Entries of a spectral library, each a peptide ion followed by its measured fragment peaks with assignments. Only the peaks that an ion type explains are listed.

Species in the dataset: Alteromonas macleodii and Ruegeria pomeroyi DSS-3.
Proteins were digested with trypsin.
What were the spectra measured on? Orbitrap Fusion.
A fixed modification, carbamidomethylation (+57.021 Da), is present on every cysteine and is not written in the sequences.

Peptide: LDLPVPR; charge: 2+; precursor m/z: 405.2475
1) 158.092 / 52 "y1-NH3"
2) 169.133 / 78 "internal PV-CO"
3) 175.119 / 296 "y1"
4) 183.149 / 91 "internal LP-CO"
5) 197.128 / 71 "internal PV"
6) 201.123 / 220 "a2"
7) 211.143 / 43 "internal LP"
8) 229.118 / 286 "b2"
9) 234.650 / 143 "y4++"
10) 254.160 / 25 "y2-H2O"
11) 255.145 / 271 "y2-NH3"
12) 272.171 / 272 "y2"
13) 340.189 / 29 "y6-NH3++"
14) 371.239 / 79 "y3"
15) 468.293 / 999 "y4"
16) 581.376 / 249 "y5"
17) 696.404 / 141 "y6"
Probability: 0.99